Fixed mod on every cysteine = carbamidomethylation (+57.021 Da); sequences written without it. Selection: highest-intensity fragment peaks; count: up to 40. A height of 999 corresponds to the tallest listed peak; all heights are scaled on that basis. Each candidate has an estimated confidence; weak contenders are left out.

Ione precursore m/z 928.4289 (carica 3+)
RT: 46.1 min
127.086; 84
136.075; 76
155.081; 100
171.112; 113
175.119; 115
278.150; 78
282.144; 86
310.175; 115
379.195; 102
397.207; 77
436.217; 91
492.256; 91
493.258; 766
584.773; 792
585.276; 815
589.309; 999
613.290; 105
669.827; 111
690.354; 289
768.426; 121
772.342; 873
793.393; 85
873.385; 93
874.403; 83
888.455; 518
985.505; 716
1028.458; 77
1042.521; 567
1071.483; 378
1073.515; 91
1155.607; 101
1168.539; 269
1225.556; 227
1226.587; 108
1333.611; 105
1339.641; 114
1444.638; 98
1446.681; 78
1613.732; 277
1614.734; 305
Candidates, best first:
  (+42.01)-SSDAAQAPCPRERCLGPPTTPGPYR: probable, 90%
Elemental formula: C116H183N37O39S2
Theoretical neutral mass: 2782.2915 Da
Share of listed intensity explained: 47%
Bonds covered: 9 of 24
Source protein: DNA-3-methyladenine glycosylase (MPG, P29372)
Position in protein: 48-72
Protein's organism: Homo sapiens
Measured neutral mass: 2782.265 Da
Interpreted peaks:
127.086,internal GP-CO
136.075,imm. Y
155.081,internal GP
171.112,internal LG
175.119,y(1)
397.207,internal PPTT
436.217,y(8)-NH3^2
492.256,y(4)
493.258,y(9)^2
589.309,y(5)
690.354,y(6)
888.455,y(8)
985.505,y(9)
1042.521,y(10)
1155.607,y(11)
1226.587,y(22)^2

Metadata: The biological source of the sample is Homo sapiens. The method of fragmentation was HCD.